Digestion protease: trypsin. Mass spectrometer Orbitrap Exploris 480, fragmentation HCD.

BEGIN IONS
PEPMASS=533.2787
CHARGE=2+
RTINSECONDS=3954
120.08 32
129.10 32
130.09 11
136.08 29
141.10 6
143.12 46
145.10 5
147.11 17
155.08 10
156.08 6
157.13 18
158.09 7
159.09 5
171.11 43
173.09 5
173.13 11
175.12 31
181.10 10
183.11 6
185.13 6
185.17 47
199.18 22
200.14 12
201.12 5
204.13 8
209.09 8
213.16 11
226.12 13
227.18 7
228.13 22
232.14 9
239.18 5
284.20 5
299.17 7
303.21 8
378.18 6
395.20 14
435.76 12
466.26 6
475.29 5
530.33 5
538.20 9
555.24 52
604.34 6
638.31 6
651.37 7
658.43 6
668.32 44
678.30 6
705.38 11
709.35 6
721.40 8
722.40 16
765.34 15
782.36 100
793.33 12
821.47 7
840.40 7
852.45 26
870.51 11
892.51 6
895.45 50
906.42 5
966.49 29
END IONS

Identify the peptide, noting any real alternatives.
VAINIC(+57.02)YGR
Match confidence: near certain

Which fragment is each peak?
Imm-Y: 136.08
a2: 143.12
y1-NH3: 158.09
b2: 171.11
y1: 175.12
internal IN-CO: 200.14
internal IN: 228.13
y2: 232.14
b3: 284.20
internal AIN: 299.17
y3-NH3: 378.18
y3: 395.20
y4-NH3: 538.20
y4: 555.24
y5: 668.32
y6-NH3: 765.34
y6: 782.36
y7: 895.45
y8: 966.49

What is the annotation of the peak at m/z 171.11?
m/z 171.11 is labelled b2, which refers to the first 2 residues (VA), charge 1+.

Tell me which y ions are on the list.
y1, y2, y3, y4, y5, y6, y7 and y8.

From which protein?
Beta-ureidopropionase (101737692, A0A8R1WJ61), residues 229 to 237.